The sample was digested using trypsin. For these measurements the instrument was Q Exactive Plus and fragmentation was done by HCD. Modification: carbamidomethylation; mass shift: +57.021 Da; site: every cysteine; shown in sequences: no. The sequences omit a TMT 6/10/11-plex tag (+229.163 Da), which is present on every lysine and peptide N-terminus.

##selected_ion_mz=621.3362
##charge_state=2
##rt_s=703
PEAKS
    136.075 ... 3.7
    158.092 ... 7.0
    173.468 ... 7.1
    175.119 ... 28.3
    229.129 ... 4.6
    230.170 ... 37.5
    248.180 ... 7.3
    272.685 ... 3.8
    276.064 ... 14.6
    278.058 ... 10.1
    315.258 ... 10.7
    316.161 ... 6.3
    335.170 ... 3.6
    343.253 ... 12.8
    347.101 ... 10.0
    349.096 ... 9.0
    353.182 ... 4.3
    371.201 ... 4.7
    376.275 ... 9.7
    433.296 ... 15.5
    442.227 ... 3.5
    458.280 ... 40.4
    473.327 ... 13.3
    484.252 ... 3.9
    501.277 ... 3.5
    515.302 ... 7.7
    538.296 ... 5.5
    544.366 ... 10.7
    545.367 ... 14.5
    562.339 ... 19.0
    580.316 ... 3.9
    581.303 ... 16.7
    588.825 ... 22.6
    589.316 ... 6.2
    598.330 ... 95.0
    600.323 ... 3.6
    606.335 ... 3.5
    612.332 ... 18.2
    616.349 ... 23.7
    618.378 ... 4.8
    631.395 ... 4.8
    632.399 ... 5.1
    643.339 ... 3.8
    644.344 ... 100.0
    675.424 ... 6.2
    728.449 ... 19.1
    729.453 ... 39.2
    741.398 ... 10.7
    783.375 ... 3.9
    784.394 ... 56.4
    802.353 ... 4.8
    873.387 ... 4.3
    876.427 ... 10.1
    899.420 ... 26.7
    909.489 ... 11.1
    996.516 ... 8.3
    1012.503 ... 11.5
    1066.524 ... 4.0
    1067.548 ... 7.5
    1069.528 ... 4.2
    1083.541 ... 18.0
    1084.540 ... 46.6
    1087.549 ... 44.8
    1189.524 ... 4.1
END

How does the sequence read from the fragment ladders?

At charge 2+, a precursor m/z of 621.3362 gives a neutral mass of 1240.658 Da.

y ladder, read from the C-terminal end, beginning with water plus a proton (19.018):
y1 175.119: +156.101 = R
y? 501.277: +326.158 = residues left unassigned
y? 598.330: +97.053 = P
y? 784.394: +186.064 = a gap (could be W, or A + D, or E + G, in either order)
y? 899.420: +115.026 = D
MH+ - last y ion: 342.25 = L/I with the terminal +229.16

b series, N-terminal residue first, counted from a proton (1.007):
b1 343.253: +342.246 = L/I with the terminal +229.16
b2 458.280: +115.027 = D
b3 515.302: +57.022 = G
b4 644.344: +129.042 = E
b5 741.398: +97.054 = P
b7 909.489: +168.091 = a gap (could be A + P, in either order)
b8 996.516: +87.027 = S
b9 1067.548: +71.032 = A
Gap between the last b ion and the whole peptide (MH+, less water): 156.11 = R

Combined: LDGEP<168.091>SAR. These steps give only the mass of each gap. Any L could be I.

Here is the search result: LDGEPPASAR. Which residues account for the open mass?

Gap 168.091 -> PA (168.090)
Its calculated mass is 1240.661 Da, and the precursor gives 1240.658.

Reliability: 99%
Annotation: 158.092 = y1-NH3, 175.119 = y1, 229.129 = y2-NH3, 230.170 = intact tag, 315.258 = a1, 316.161 = y3-NH3, 343.253 = b1, 353.182 = int PPAS, 458.280 = b2, 484.252 = y5-NH3, 501.277 = y5, 515.302 = b3, 580.316 = y6-H2O, 581.303 = y6-NH3, 598.330 = y6, 612.332 = parent-H2O²⁺, 616.349 = a4, 644.344 = b4, 741.398 = b5, 784.394 = y8, 899.420 = y9, 909.489 = b7, 996.516 = b8, 1067.548 = b9